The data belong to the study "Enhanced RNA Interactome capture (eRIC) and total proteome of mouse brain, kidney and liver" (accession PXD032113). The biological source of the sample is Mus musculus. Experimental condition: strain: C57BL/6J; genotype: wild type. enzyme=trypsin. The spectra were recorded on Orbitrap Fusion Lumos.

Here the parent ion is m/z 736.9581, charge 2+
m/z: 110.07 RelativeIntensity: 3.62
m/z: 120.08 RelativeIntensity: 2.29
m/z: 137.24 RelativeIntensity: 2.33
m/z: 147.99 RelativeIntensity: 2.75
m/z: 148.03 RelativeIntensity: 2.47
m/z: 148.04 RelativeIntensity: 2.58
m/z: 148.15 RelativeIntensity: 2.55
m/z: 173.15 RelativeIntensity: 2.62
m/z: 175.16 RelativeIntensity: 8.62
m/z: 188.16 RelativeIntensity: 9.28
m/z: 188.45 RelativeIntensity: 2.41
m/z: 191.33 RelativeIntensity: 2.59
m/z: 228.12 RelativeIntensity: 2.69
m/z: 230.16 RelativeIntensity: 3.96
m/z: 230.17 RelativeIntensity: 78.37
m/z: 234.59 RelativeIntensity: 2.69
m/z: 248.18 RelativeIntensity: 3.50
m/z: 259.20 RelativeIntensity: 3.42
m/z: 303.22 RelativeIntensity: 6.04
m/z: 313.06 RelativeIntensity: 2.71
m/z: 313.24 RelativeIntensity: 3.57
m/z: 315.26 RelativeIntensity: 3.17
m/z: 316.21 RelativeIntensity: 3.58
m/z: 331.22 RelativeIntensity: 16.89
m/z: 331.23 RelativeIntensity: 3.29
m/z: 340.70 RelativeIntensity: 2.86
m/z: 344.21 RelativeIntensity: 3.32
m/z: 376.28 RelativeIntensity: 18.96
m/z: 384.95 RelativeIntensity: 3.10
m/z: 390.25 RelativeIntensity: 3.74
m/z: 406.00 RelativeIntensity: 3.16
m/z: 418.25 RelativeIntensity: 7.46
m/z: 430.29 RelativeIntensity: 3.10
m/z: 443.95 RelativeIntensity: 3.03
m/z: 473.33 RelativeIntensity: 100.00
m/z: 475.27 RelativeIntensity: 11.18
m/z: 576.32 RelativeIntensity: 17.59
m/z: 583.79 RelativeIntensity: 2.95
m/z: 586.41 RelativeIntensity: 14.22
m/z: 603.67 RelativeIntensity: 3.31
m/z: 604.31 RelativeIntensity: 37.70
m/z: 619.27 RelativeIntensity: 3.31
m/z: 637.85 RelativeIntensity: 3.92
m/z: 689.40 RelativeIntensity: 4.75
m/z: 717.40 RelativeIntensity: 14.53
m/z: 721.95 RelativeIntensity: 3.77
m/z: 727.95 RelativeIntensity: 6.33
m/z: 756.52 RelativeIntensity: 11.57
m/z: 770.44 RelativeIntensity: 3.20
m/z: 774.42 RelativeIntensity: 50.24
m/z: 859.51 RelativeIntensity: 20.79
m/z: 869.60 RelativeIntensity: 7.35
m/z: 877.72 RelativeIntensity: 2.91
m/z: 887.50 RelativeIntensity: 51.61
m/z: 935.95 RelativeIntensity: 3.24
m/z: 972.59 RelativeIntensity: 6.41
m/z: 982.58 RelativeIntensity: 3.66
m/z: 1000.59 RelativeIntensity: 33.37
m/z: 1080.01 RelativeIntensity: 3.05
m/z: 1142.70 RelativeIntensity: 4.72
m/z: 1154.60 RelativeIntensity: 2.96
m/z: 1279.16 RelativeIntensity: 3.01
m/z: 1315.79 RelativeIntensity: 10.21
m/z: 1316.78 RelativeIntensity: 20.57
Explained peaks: y1 376.28; y2 473.33; y3 586.41; y5 756.52; y6 869.60; y9 1142.70; b1 331.22; b2 418.25; b3 475.27; b4 604.31; b5 717.40; b6 774.42; b7 887.50; b8 1000.59; b8-H2O 982.58; a1 303.22; a2 390.25; a4 576.32; a5 689.40; a7 859.51; a8 972.59; prec-H2O^2 727.95; cleaved tag 230.17
Peptide call: (tmt)-TSGEIGLLPK(tmt)
Confidence in the match: 99%
PTMs: a TMT 6/10/11-plex tag on the N-terminus and a TMT 6/10/11-plex tag on K10
Elemental formula: C61[13C]8H119N13[15N]2O19
Theoretical neutral mass: 1471.9016 Da
Error: +0.0 ppm
Intensity explained: 77%
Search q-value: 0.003
Taxon: Mus musculus
Residues whose order the peaks leave open: none